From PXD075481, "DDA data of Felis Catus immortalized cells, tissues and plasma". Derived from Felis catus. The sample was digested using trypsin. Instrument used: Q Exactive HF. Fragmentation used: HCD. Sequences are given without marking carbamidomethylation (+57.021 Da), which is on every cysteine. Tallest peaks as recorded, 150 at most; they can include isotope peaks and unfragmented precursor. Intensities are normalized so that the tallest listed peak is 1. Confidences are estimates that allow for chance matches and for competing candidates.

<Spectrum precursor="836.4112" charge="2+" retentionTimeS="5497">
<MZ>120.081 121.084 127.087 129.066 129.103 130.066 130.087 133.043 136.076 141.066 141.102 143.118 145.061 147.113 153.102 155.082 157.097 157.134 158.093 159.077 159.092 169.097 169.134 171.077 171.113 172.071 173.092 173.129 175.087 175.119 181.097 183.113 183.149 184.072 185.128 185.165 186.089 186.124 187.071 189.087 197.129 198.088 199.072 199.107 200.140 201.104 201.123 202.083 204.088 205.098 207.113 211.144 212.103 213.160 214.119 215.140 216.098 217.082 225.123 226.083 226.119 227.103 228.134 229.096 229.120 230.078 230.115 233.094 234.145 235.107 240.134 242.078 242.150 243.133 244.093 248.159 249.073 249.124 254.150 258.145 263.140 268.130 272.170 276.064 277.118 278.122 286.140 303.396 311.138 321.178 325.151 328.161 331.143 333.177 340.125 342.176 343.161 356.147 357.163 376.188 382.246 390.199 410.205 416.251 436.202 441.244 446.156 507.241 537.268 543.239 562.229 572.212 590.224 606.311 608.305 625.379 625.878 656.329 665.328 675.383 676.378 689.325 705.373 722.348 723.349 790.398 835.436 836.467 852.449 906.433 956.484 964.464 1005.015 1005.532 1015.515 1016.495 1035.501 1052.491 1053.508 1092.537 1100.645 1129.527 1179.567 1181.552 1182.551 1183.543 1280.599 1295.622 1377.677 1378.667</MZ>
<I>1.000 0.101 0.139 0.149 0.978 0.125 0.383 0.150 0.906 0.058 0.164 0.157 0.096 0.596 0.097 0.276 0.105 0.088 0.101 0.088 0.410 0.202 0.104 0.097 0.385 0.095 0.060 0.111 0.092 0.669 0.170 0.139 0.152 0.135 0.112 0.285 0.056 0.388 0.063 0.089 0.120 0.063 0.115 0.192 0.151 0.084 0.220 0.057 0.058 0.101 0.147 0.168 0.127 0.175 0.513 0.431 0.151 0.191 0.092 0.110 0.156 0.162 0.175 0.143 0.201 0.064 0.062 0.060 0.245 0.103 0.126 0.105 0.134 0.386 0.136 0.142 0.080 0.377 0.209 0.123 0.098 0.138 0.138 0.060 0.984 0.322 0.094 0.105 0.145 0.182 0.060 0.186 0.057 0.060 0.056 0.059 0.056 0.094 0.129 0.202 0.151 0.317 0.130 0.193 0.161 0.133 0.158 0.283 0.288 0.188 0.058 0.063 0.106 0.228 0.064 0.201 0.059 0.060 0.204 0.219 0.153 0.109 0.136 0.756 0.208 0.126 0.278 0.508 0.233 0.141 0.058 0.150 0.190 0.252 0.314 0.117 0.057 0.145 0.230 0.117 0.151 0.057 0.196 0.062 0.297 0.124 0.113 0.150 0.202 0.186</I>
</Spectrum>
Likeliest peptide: IENNWYFVVADSSK [99%]
Modifications: none
Mass error: +8.3 ppm
Backbone bonds with an ion: 10 of 13
Measured neutral mass: 1670.808 Da
Order taken from the database: I1-E2, N3-W5
Peak annotations: 120.081 = imm F, 121.084 = imm F+i, 129.103 = y1-H2O, 130.087 = y1-NH3, 136.076 = imm Y, 147.113 = y1, 159.092 = imm W, 215.140 = a2, 225.123 = b2-H2O, 234.145 = y2, 243.133 = b2, 286.140 = internal-VAD, 321.178 = y3, 410.205 = internal-YFV, 436.202 = y4, 507.241 = y5, 606.311 = y6, 705.373 = y7, 852.449 = y8, 1015.515 = y9